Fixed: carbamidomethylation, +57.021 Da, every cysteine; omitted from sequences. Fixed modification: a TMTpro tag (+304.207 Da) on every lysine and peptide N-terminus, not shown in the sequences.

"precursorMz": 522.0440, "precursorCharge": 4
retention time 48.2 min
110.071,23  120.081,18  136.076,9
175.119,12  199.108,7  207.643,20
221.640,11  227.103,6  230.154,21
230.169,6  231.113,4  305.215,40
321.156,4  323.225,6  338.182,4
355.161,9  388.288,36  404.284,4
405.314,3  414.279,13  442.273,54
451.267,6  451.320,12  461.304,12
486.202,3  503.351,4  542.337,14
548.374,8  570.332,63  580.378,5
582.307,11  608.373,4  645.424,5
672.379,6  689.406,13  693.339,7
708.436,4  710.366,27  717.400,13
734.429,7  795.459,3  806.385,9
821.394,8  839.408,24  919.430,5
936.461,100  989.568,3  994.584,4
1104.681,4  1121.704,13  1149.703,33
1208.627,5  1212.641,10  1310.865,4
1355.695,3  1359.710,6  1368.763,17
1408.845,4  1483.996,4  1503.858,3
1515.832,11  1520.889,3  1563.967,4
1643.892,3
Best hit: HQFKPEQMLYR
Chance of being right: 0.99
Mods: only the fixed ones | Explained intensity: 73% | Backbone bonds with an ion: 10 of 10 | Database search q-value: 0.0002 | Order not shown by the fragments: none
Ions assigned:
m/z 175.119: y1
m/z 338.182: y2
m/z 451.267: y3
m/z 582.307: y4
m/z 710.366: y5
m/z 839.408: y6
m/z 936.461: y7
m/z 1368.763: y8
m/z 1515.832: y9
m/z 1643.892: y10
m/z 442.273: b1
m/z 221.640: b1++
m/z 570.332: b2
m/z 717.400: b3
m/z 1149.703: b4
m/z 1503.858: b7
m/z 321.156: y2-NH3
m/z 693.339: y5-NH3
m/z 821.394: y6-H2O
m/z 919.430: y7-NH3
m/z 414.279: a1
m/z 542.337: a2
m/z 689.406: a3
m/z 1121.704: a4
m/z 199.108: internal PE-CO
m/z 227.103: internal PE
m/z 355.161: internal PEQ
m/z 486.202: internal PEQM
m/z 580.378: internal FK
m/z 708.436: internal QFK
m/z 110.071: H immonium
m/z 120.081: F immonium
m/z 136.076: Y immonium
m/z 305.215: cleaved tag

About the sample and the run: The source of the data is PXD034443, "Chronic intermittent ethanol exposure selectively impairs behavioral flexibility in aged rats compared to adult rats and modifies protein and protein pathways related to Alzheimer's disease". This one is from Rattus norvegicus. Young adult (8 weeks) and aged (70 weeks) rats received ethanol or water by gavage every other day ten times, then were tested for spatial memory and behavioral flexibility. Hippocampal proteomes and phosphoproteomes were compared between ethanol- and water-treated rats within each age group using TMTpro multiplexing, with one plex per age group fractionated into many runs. Experimental condition: material: hippocampus; time: young adult (8 weeks old at start); tmt mix: ethanol gavage and water gavage rats; fraction: 12. Digestion enzyme: trypsin. Source instrument: Q Exactive HF.